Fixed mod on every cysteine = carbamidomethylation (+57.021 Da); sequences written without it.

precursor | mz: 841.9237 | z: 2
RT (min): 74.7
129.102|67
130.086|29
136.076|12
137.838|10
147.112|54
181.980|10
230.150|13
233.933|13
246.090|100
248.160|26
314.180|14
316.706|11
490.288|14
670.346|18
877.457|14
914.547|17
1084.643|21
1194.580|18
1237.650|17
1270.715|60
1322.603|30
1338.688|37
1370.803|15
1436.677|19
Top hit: MNVTFTLRDDELTK (prob. 99%)
PTMs: none | Calculated mass: 1681.8345 Da | Error: -1.0 ppm | Explained intensity: 60% | Observed mass: 1681.833 Da | Stretches of unproven order: M1-N2, F5-D10
What each peak is:
246.090  b2
129.102  y1-H2O
147.112  y1
1338.688  y11
1322.603  b11
130.086  y1-NH3
248.160  y2
1237.650  y10
490.288  y4
230.150  y2-H2O

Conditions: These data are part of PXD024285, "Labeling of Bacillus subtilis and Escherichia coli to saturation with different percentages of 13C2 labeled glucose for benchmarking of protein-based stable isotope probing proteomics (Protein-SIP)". Species listed for the study: Escherichia coli and Bacillus subtilis subsp. subtilis 6051-HGW. Experimental condition: strain: ATCC 6051; material: cells; medium: Bacillus minimal medium with glucose; treatment: glucose-2-13C labeling; dose: 0% 13C2 glucose (natural abundance). Proteolytic enzyme: trypsin. Fragmentation was carried out by HCD, with Q Exactive Plus as the instrument.